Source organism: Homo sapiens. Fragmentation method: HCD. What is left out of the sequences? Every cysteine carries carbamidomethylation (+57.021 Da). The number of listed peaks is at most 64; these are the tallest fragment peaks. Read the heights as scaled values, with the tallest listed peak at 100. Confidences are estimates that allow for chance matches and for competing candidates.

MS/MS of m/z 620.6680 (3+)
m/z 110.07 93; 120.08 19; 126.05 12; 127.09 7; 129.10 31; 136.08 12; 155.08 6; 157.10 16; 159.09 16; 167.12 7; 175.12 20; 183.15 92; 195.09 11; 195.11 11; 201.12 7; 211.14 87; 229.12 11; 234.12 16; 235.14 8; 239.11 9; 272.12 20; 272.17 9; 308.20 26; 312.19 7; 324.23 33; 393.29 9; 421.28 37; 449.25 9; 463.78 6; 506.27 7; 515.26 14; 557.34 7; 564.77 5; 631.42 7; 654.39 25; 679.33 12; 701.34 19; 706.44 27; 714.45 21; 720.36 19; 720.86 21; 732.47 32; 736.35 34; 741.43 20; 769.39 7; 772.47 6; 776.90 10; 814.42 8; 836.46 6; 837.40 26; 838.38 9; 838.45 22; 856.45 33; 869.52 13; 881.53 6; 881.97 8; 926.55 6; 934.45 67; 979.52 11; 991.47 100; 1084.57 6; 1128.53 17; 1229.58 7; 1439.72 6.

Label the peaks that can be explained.
175.12: y1+
679.33: y5+
736.35: y6+
837.40: y7+
934.45: y8+
991.47: y9+
1128.53: y10+
564.77: y10++
1229.58: y11+
1439.72: y13+
720.36: y13++
776.90: y14++
881.97: y16++
195.11: b2+
308.20: b3+
421.28: b4+
631.42: b6+
732.47: b7+
869.52: b8+
926.55: b9+
463.78: b9++
714.45: b7-H2O+
167.12: a2+
393.29: a4+
127.09: GP-CO internal
155.08: GP internal
183.15: PI-CO internal
195.09: HG internal
211.14: PI internal
239.11: TH internal
312.19: PLT internal
324.23: PIL internal
449.25: PLTH internal
506.27: PLTHG internal
110.07: imm H
120.08: imm F
159.09: imm W
720.86: y13++ isotope

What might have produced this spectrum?
PPILPLTHGPTGGFNWR
Est. probability: 99%

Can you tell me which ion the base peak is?
The peak at m/z 991.47 is assigned to y9+, which represents the last 9 residues (GPTGGFNWR), charge 1+.

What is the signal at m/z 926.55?
You are looking at b9+ at m/z 926.55, which corresponds to the first 9 residues (PPILPLTHG), charge 1+.

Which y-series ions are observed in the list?
y1, y5, y6, y7, y8, y9, y10, y11, y13, y14 and y16.

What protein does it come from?
Ubiquitin-associated and SH3 domain-containing protein B (UBASH3B, Q8TF42), residues 627 to 643.